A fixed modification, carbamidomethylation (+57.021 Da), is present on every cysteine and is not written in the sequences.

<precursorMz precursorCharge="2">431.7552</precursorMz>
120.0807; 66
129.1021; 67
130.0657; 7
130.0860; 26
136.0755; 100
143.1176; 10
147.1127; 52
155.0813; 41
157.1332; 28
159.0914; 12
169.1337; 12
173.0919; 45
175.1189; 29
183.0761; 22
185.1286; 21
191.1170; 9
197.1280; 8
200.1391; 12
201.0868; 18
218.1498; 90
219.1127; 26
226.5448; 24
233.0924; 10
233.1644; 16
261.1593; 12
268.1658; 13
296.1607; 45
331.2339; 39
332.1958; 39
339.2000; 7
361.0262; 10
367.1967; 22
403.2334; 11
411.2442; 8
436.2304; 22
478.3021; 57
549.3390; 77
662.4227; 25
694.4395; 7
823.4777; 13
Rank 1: EALAFIAK, 99%
Mods: none
Calculated mass: 861.4960 Da
Error: -0.2 ppm
Share of listed intensity explained: 71%
Bonds covered: 6 of 7
Protein: Carbohydrate ABC transporter membrane protein 2, CUT1 family (Ferpe_0195, H9UA03)
Position in protein: 75-82
Species: Fervidobacterium pennivorans
Neutral mass: 861.496 Da
Order not fixed by the main ion series: E1-A2
Ions assigned: y2 218.1498, y5 549.3390, y1-H2O 129.1021, F immonium 120.0807, y4 478.3021, y1 147.1127, b3-H2O 296.1607, a2 173.0919, LAF internal 332.1958, y3 331.2339, AL-CO internal 157.1332, y1-NH3 130.0860, AF internal 219.1127, y6 662.4227, b4-H2O 367.1967, b2-H2O 183.0761, AL internal 185.1286, b2 201.0868, FI-CO internal 233.1644, y2-H2O 200.1391, FI internal 261.1593, ALAF internal 403.2334, AF-CO internal 191.1170

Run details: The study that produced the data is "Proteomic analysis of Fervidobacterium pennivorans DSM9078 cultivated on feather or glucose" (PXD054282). Biological source: Fervidobacterium pennivorans DSM 9078. Sample details: strain: DSM 9078; genome: CP003260. The protease here was trypsin. Instrument used: Orbitrap Exploris 480.